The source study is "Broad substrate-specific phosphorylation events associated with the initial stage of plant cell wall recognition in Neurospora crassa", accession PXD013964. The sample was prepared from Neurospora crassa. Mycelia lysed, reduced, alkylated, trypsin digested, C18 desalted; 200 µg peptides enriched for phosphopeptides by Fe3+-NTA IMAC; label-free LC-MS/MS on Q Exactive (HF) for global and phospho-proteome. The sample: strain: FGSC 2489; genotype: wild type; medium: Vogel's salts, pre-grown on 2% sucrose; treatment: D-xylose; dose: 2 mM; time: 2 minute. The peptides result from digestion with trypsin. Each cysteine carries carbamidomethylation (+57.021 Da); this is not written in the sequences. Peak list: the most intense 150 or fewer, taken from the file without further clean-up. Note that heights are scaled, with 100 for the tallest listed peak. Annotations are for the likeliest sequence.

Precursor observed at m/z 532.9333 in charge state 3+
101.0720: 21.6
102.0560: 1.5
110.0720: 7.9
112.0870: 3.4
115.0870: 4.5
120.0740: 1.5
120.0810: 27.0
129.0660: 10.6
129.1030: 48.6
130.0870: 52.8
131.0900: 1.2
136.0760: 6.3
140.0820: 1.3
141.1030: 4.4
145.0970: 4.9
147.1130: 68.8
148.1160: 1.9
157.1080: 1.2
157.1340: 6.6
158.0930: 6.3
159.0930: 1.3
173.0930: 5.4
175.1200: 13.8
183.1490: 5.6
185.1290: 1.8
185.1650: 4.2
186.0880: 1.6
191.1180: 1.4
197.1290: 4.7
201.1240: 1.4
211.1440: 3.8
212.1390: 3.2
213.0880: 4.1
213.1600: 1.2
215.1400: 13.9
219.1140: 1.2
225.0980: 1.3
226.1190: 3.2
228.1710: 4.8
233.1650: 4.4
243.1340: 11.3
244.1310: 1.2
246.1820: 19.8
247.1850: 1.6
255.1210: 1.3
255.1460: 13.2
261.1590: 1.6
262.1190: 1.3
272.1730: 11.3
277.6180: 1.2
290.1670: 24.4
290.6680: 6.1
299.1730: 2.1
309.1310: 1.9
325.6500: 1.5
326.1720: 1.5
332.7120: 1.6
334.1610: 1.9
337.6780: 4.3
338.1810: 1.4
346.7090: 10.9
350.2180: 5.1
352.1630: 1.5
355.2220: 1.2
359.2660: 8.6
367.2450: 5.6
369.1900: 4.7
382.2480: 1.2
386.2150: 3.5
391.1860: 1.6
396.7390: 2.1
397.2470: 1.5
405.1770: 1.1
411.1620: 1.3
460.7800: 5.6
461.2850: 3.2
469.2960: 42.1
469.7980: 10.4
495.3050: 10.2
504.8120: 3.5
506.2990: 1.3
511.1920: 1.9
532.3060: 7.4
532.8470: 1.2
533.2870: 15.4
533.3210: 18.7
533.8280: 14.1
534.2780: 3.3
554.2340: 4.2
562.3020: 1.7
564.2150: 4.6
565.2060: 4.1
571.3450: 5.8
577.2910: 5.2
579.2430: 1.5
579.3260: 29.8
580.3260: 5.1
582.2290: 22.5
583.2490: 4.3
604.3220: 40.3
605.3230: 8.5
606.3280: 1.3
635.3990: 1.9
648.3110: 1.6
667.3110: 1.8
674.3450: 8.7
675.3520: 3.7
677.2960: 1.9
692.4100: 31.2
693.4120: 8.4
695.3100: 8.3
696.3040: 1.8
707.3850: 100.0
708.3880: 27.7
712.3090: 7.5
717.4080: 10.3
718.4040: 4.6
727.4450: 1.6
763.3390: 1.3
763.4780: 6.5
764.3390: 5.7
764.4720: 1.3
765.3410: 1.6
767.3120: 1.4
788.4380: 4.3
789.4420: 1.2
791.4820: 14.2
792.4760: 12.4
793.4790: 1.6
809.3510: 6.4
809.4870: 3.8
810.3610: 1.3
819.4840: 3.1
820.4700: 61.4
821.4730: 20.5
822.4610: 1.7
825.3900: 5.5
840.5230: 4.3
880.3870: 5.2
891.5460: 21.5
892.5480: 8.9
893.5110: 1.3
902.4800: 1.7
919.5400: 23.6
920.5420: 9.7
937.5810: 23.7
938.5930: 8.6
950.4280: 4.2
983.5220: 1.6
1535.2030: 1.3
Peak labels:
  175.12 y1 +R
  272.17 y2 +P
  386.22 y3 +N
  604.32 y5 +AF
  717.41 y6 +L
  788.44 y7 +A
  902.48 y8 +N
  309.13 b3 +NGH
  511.19 b5 +SD
  582.23 b6 +A
  695.31 b7 +I
  809.35 b8 +N
  405.18 b8^2
  880.39 b9 +A
  157.11 y1-H2O
  158.09 y1-NH3
  255.15 y2-NH3
  369.19 y3-NH3
  564.22 b6-H2O
  565.21 b6-NH3
  677.30 b7-H2O
  554.23 a6
  110.07 immonium H
  112.09 immonium R-NH3
  120.08 immonium F
  605.32 y5 M+1
  606.33 y5 M+2
  789.44 y7 M+1
  810.36 b8 M+1
Proposed peptide: NGHSDAINALAFNPR (99%)
Elemental formula: C68H105N23O22 | Share of listed intensity explained: 17% | Cleavages seen: 10 of 14 | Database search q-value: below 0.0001 | From protein: Histone acetyltransferase type B subunit 2 (hat-2, Q7S7N3) | Organism: Neurospora crassa